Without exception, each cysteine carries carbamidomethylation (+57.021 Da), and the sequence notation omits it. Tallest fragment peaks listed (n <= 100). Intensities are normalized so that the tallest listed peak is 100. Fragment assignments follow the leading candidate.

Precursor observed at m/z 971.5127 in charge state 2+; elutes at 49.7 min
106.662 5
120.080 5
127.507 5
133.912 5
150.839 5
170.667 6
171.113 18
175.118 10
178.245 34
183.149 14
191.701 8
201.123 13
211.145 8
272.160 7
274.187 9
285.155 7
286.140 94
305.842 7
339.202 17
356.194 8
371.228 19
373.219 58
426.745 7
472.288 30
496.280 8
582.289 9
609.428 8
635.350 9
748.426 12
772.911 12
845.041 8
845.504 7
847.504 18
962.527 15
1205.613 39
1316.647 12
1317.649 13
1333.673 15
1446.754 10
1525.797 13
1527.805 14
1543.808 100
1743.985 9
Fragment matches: none
Best candidate: unknown
Measured neutral mass: 1941.011 Da

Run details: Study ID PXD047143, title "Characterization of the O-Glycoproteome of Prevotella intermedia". The sample material stems from Prevotella intermedia ATCC 25611 = DSM 20706. The sample: strain: ATCC 25611. Proteins were proteolysed with trypsin. Note that the instrument was Orbitrap Fusion Lumos.